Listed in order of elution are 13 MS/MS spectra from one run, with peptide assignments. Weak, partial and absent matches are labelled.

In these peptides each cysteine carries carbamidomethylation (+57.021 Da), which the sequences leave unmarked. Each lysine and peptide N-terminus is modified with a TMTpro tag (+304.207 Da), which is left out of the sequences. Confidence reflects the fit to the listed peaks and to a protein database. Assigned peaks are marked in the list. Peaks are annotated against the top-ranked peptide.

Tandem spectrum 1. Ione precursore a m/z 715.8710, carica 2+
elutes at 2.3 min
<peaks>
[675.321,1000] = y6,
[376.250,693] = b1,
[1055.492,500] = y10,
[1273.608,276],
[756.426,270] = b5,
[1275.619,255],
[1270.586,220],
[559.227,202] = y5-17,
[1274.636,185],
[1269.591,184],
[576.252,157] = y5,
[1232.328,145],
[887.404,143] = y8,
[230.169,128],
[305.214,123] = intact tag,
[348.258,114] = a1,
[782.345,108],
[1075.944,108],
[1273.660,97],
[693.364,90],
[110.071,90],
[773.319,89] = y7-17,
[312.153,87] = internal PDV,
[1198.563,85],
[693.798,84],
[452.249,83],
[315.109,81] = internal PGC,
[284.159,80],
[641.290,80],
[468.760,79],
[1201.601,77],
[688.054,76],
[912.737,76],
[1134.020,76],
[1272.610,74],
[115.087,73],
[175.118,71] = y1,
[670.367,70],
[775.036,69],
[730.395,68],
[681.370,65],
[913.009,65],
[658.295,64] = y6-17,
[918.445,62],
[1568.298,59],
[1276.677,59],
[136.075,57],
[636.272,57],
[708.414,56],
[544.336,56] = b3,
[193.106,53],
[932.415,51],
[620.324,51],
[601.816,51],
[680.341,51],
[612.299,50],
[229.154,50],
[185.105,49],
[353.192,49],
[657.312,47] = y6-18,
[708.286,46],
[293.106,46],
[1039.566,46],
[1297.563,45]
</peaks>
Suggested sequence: APAPDVPGCSR
ID confidence: 0.99
Elemental formula: C54[13C]7H100N16[15N]2O19S
Matched intensity: 47%
Species: Homo sapiens
Specificity: one end was not made by the enzyme

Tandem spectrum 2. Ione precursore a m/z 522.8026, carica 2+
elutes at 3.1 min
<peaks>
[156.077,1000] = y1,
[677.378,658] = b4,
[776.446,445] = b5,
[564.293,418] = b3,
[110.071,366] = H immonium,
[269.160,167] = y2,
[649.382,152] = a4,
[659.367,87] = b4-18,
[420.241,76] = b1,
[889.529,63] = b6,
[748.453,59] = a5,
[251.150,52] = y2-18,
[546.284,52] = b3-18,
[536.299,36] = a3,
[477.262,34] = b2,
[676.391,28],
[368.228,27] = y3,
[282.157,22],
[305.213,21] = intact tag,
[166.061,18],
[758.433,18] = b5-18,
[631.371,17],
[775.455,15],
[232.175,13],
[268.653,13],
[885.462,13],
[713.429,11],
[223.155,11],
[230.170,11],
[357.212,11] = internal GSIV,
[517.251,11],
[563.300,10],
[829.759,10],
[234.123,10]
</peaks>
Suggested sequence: DGSIVIH
ID confidence: 0.99
Elemental formula: C40[13C]7H78N10[15N]2O14
Matched intensity: 95%
Species: Homo sapiens
Specificity: one end was not made by the enzyme

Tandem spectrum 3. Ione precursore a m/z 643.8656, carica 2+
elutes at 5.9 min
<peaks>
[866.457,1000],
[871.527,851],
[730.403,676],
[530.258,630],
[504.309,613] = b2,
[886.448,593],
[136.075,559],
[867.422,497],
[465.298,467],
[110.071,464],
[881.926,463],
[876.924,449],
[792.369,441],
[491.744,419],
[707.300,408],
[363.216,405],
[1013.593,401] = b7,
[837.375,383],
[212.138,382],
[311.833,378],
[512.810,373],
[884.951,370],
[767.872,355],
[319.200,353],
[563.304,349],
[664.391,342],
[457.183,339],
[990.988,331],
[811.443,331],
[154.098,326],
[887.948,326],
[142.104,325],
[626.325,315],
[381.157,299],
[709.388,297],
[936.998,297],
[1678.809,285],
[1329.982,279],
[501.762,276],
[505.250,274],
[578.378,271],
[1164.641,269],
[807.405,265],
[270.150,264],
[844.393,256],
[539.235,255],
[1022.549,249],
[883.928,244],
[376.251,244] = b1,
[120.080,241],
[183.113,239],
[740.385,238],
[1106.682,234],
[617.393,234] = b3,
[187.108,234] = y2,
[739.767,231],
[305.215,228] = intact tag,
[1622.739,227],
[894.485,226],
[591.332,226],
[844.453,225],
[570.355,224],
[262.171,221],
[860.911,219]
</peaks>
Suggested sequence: AQLEPVASPA
ID confidence: 0.40

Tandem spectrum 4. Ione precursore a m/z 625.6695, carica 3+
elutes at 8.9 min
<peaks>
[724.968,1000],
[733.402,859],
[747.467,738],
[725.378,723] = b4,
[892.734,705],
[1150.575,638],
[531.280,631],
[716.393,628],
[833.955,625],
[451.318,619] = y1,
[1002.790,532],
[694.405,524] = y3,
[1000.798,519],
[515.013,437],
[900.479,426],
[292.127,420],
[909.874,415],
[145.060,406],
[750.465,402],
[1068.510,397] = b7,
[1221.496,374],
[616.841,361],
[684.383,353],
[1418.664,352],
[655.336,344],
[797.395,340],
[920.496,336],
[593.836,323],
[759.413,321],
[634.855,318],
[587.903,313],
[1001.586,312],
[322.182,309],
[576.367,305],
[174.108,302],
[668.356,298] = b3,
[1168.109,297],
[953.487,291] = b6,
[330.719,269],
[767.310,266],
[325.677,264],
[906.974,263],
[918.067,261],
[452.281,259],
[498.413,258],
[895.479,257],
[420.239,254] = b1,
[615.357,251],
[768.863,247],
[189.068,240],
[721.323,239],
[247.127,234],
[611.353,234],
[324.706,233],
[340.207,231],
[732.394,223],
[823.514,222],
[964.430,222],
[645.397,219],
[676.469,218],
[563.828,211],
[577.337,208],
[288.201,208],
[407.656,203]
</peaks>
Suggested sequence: DFTGIDDLENK
ID confidence: 0.90
Elemental formula: C70[13C]14H133N15[15N]4O28
Matched intensity: 13%
Species: Homo sapiens
Specificity: one end was not made by the enzyme

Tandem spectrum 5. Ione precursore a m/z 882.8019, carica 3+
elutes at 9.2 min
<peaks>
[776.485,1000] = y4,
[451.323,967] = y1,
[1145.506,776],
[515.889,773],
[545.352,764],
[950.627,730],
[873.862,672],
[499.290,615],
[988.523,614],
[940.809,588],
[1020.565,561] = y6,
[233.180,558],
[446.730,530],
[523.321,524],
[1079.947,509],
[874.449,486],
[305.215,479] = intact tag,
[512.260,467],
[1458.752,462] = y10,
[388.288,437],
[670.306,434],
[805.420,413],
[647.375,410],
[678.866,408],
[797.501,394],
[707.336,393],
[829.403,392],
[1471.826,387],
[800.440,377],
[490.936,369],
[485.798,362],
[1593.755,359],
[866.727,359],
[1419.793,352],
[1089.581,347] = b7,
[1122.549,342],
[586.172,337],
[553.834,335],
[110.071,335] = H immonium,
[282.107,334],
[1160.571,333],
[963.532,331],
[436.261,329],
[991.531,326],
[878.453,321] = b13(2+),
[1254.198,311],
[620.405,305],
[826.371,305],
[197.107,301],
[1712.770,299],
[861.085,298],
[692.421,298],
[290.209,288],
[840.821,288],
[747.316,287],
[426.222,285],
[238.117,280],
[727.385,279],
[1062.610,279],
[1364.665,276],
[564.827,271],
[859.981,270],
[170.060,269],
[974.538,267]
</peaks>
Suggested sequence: PEVTCVVVDVSHEDPEVK
ID confidence: 0.40

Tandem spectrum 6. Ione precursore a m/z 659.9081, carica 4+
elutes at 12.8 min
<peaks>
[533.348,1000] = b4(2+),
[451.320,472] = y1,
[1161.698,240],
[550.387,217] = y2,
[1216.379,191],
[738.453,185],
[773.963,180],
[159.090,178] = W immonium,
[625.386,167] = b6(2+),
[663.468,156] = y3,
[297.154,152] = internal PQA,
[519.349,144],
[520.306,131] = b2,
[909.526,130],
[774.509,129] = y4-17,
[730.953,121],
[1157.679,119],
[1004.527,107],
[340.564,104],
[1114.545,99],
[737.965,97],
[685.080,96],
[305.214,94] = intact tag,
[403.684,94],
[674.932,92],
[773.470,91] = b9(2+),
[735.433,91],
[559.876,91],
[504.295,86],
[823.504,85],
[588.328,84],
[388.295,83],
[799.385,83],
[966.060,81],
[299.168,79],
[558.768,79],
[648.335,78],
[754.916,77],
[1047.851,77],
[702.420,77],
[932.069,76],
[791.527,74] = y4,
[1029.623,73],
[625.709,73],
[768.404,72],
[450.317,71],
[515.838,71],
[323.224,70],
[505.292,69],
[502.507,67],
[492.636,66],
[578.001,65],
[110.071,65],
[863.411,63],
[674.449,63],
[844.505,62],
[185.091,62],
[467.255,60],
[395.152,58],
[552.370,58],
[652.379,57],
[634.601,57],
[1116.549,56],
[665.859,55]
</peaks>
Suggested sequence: NTLKPSPQAWLQLVK via the M+1 peak
ID confidence: 0.99
Elemental formula: C104[13C]21H206N24[15N]6O30
Matched intensity: 38%
Species: Homo sapiens

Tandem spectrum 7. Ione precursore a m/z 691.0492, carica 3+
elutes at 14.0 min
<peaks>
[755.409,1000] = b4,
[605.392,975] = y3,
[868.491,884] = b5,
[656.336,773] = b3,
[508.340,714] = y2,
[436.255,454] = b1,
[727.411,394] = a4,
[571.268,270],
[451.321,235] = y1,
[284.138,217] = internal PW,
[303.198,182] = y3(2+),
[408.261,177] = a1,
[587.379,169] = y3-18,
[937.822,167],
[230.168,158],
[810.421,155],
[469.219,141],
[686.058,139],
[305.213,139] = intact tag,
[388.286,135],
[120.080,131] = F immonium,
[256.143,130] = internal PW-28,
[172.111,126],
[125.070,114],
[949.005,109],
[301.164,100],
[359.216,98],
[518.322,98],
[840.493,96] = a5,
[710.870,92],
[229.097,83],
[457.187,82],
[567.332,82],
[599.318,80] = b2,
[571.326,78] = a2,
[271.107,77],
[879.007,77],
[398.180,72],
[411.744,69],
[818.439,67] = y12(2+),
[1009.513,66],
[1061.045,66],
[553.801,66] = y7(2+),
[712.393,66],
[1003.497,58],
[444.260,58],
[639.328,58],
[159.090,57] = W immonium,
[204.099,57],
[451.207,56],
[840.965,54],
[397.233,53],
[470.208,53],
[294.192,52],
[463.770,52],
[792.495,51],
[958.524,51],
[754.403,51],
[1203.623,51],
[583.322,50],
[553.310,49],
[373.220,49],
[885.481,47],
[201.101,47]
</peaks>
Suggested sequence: MYGVLPWN(-nh3)AFPGK
ID confidence: 0.70

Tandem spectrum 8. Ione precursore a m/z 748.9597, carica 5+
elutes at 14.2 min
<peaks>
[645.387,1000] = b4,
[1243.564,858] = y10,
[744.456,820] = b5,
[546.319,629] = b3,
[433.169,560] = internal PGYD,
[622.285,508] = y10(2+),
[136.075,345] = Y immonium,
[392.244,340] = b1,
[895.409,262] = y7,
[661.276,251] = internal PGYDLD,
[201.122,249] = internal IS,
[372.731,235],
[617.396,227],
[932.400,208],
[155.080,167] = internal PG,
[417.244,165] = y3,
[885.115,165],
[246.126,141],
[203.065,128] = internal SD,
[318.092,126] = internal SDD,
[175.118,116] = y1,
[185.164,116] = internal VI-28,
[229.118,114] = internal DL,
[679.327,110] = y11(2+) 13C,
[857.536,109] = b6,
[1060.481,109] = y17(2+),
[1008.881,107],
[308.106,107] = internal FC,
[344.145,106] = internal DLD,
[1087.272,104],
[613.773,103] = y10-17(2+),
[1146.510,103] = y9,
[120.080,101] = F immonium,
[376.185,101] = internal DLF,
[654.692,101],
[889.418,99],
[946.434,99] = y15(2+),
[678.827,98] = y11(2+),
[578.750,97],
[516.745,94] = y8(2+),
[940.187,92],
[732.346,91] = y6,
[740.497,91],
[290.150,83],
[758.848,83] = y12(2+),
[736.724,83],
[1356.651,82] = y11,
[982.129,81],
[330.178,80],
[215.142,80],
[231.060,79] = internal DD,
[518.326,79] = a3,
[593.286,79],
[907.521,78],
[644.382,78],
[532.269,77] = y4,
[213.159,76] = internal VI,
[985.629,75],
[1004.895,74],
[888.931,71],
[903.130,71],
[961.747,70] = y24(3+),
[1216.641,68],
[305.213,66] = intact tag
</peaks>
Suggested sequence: SPGVVISDDEPGYDLDLFCIPNHYAEDLER via the M+1 peak
ID confidence: 0.99
Elemental formula: C159[13C]7H248N38[15N]2O56S
Matched intensity: 77%
Species: Homo sapiens

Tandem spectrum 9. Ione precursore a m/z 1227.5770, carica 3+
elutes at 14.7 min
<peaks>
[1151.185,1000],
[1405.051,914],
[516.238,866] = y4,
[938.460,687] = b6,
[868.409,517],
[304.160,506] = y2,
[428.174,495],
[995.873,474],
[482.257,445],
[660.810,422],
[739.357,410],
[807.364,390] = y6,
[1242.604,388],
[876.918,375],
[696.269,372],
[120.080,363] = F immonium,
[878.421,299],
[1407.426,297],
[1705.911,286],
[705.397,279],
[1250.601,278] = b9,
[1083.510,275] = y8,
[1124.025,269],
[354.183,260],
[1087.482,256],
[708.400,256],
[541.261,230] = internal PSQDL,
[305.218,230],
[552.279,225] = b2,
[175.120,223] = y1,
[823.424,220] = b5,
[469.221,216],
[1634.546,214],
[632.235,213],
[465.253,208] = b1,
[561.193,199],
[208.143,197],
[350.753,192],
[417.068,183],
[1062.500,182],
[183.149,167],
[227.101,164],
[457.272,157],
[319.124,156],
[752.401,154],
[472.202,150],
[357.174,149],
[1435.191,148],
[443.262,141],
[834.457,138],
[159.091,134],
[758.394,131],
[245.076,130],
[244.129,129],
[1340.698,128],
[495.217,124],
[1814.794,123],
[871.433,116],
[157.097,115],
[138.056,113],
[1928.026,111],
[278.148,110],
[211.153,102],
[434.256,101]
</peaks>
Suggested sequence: CSALSDPSQDLQFIVAGDECVYLYQPDER via the M+1 peak
ID confidence: 0.90
Elemental formula: C153[13C]7H244N38[15N]2O55S2
Matched intensity: 26%
Species: Homo sapiens

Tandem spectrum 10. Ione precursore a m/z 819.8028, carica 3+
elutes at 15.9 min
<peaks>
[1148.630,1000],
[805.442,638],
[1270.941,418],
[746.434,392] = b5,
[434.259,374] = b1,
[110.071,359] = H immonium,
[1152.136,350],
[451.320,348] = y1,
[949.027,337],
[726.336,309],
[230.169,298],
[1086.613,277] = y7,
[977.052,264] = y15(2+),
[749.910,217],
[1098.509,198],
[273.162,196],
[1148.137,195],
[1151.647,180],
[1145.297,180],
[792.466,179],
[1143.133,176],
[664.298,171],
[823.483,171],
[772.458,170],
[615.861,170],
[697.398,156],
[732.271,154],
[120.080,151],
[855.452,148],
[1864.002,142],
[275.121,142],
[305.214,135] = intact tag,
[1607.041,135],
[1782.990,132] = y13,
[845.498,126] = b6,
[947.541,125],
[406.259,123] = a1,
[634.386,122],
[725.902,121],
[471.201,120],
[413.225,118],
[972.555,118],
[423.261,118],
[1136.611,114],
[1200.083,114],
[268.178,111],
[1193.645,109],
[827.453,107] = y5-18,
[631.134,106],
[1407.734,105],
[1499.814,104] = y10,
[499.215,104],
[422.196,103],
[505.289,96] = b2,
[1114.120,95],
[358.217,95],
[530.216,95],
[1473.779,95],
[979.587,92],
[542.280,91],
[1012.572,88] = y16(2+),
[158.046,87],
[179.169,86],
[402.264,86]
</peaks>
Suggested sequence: EAIGAVIHYLLQVGSEK + a sodium ion in place of a proton (+21.982 Da) (site open)
ID confidence: 0.90
Species: Homo sapiens

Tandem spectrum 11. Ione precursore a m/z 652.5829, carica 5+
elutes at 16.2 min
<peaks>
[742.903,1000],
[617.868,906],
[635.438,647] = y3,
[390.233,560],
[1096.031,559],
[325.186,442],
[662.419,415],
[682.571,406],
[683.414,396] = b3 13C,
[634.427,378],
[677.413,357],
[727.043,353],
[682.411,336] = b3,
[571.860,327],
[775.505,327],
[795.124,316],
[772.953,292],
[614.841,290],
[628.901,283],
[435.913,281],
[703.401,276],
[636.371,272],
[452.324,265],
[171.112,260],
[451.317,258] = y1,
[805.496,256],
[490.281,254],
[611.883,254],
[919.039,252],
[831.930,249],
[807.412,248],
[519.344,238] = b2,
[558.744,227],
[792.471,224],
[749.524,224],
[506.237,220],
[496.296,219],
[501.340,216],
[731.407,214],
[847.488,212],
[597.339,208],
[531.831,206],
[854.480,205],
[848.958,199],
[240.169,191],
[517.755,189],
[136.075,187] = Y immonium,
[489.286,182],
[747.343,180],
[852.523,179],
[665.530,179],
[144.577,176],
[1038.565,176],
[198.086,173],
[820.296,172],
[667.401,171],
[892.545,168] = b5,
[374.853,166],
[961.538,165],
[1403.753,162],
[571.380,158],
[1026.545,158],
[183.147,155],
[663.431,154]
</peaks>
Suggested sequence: ITYPLGLATLGATVCYPVQSVIIAK via the M+2 peak
ID confidence: 0.60

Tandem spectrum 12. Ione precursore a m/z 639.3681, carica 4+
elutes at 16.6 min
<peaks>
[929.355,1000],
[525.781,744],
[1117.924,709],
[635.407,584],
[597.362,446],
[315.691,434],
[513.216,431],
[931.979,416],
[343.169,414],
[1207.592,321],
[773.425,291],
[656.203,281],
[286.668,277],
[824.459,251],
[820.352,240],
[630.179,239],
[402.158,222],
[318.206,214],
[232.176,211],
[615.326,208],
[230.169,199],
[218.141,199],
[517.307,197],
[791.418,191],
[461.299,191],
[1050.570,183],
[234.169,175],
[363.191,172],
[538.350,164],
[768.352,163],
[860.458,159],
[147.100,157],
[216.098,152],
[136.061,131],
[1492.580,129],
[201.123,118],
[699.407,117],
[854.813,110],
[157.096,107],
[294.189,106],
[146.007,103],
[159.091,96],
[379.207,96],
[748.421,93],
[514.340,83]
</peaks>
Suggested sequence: no reliable match

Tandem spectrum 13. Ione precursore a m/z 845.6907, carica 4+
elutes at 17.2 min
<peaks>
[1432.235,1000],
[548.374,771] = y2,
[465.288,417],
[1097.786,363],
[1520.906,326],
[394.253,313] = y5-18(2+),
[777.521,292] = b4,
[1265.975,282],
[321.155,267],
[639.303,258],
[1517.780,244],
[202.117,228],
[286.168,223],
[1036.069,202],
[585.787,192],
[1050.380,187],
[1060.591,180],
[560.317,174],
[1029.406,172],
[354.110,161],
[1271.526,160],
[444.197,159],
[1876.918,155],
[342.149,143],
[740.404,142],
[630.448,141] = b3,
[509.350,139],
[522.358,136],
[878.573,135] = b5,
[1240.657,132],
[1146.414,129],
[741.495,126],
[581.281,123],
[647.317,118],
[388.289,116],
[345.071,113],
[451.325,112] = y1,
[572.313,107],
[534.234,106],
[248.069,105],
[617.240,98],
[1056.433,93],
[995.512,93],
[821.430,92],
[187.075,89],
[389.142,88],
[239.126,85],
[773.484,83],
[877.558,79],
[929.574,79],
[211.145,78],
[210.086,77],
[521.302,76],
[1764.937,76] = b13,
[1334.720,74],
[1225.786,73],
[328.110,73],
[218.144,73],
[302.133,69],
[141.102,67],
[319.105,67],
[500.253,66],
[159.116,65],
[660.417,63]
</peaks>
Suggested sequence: VLIFTSPCSVDQLCSALCSMLSGPK via the M+1 peak
ID confidence: 0.75

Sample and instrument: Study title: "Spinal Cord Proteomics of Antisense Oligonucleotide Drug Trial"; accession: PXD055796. Source organism: Homo sapiens. The sample: run type: fraction series; material: spinal cord tissue; extract: high-pH reversed-phase peptide fraction; fraction: 57. The digesting enzyme was trypsin. MS instrument: Orbitrap Astral | fragmentation: HCD.